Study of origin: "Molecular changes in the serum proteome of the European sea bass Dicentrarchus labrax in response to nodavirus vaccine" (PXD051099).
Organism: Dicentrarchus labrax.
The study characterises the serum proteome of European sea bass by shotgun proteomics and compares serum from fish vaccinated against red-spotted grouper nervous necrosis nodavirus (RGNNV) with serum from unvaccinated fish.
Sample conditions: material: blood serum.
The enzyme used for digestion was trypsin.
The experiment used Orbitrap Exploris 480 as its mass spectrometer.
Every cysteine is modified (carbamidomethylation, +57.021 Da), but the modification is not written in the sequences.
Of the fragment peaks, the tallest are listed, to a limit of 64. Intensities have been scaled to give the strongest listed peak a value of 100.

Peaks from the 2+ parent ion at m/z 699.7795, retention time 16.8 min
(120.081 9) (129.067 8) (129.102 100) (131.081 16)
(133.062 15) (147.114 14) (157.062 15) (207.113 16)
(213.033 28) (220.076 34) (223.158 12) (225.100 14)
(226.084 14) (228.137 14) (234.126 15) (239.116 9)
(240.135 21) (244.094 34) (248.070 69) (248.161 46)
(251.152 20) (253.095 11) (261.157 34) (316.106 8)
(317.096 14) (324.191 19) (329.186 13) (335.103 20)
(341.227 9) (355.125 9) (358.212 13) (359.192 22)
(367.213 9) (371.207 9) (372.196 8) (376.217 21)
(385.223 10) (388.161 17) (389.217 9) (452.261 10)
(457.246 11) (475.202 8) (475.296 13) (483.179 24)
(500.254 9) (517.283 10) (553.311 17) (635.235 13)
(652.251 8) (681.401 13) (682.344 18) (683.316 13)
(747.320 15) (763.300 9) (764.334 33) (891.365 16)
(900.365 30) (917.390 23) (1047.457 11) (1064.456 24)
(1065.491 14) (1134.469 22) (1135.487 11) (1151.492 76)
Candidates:
- SCSFH[+15.9949]SCQQKN - highly likely, 90%
Modified residues: oxidation on H5
Backbone bonds with an ion: 8 of 10
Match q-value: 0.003
Order taken from the database: S1-C2, S6-C7
Peak labels: F immonium = 120.081; y1 = 133.062; a2 = 220.076; b2 = 248.070; y2 = 261.157; b3-18 = 317.096; b3 = 335.103; y3-18 = 371.207; int(QQK) = 385.223; int(SFH[+15.9949]) = 388.161; y3 = 389.217; y4-17 = 500.254; y4 = 517.283; b5 = 635.235; y6-17 = 747.320; y6 = 764.334; y7-17 = 900.365; y7 = 917.390; y8 = 1064.456; y9-17 = 1134.469; y9 = 1151.492